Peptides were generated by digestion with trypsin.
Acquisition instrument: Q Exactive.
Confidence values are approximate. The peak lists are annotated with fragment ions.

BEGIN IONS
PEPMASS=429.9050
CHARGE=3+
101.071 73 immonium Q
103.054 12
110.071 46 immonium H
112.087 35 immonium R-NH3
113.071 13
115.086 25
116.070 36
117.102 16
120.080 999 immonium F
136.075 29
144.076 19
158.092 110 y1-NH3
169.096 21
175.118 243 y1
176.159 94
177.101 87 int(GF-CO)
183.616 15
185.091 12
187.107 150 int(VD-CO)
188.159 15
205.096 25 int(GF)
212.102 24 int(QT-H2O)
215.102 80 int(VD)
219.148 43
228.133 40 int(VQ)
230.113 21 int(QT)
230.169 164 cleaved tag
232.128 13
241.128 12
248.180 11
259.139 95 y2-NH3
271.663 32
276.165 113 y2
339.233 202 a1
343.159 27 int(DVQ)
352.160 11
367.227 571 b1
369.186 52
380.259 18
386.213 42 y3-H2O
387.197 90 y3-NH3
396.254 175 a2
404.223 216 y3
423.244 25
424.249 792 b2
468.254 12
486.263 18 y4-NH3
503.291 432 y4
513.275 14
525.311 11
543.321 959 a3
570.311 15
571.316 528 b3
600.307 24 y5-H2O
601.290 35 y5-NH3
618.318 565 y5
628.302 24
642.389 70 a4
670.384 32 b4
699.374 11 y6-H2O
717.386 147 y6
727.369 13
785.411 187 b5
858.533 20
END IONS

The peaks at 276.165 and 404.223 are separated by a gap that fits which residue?
Difference 128.058, in line with glutamine (Q) (residue mass 128.059).

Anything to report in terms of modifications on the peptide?
Yes. Reportable: a TMT 6/10/11-plex tag on the N-terminus.

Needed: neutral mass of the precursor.
1286.693 Da = 3 × (m/z − 1.00728).

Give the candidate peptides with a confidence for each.
[+229.1629]-HGFVDVQTR
Assignment confidence: 99%

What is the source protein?
O-methyltransferase domain-containing protein (NEMVEDRAFT_v1g164601, A7RZQ4), residues 325 to 333 (other genes whose proteins hold it: 1).

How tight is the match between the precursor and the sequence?
Theoretical m/z = 429.9051, thus error = -0.2 ppm.

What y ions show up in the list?
y1, y2, y3, y4, y5 and y6.

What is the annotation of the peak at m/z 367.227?
The peak at m/z 367.227 is assigned to b1, which represents the first residue (H), charge 1+.